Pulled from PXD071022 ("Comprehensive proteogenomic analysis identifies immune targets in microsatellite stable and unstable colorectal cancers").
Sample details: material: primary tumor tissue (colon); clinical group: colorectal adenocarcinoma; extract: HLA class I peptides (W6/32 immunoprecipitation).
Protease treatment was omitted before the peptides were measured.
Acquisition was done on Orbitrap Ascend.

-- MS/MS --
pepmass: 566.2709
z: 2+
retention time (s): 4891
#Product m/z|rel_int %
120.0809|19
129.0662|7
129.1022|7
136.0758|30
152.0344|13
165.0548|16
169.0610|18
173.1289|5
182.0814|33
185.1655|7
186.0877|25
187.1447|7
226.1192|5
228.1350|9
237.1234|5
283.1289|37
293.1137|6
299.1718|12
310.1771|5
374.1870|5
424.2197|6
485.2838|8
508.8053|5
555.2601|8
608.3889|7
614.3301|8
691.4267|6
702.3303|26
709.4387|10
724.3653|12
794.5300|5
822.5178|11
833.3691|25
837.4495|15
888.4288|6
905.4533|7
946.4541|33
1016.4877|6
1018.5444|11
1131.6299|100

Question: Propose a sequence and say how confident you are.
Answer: GQLMFMNKY (prob. 99%)

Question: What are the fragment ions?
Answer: 120.0809 (imm F); 136.0758 (imm Y); 169.0610 (b2-NH3); 182.0814 (y1); 186.0877 (b2); 299.1718 (b3); 310.1771 (y2); 374.1870 (internal-MNK); 424.2197 (y3); 555.2601 (y4); 702.3303 (y5); 833.3691 (y6); 946.4541 (y7)

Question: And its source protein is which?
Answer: Inositol hexakisphosphate kinase 2 (IP6K2, Q9UHH9), residues 267 to 275.

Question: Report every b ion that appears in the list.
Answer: b2 and b3.